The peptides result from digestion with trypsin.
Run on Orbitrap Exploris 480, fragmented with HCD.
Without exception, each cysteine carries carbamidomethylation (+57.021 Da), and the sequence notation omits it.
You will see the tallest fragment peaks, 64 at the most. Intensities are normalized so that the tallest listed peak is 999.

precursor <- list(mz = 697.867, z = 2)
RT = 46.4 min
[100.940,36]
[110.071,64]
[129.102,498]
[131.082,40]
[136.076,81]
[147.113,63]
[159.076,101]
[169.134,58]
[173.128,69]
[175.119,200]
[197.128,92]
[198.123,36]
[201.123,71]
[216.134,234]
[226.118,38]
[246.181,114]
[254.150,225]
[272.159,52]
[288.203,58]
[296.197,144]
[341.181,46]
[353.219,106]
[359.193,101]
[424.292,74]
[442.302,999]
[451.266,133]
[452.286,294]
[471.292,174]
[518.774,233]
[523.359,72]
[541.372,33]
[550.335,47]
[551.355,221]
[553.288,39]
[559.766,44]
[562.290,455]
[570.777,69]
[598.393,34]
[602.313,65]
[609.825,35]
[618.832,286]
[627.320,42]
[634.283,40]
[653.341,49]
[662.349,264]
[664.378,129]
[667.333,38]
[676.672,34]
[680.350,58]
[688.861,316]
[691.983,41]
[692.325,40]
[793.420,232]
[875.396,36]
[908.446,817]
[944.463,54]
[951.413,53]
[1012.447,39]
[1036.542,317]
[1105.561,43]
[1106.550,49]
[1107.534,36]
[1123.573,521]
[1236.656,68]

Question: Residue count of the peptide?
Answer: 12 residues long.

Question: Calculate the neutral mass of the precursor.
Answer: Neutral mass: 1393.719 Da; formula: (m/z − 1.00728) × 2.

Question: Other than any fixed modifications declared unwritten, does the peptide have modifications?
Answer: No.

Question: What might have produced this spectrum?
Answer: ASLSKDENVYLR
Confidence: 99%

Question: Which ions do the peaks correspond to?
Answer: 175.119: y1, 288.203: y2, 451.266: y3, 550.335: y4, 664.378: y5, 793.420: y6, 908.446: y7, 1036.542: y8, 518.774: y8²⁺, 1123.573: y9, 562.290: y9²⁺, 1236.656: y10, 618.832: y10²⁺, 662.349: y11²⁺, 159.076: b2, 272.159: b3, 359.193: b4, 602.313: b6, 944.463: b9, 1107.534: b10, 1105.561: y9-H2O, 1106.550: y9-NH3, 553.288: y9-H2O²⁺, 609.825: y10-H2O²⁺, 653.341: y11-H2O²⁺, 254.150: b3-H2O, 341.181: b4-H2O, 131.082: a2, 688.861: precursor-H2O²⁺, 173.128: internal SL-CO, 198.123: internal SK-H2O, 201.123: internal SL, 216.134: internal SK, 136.076: imm. Y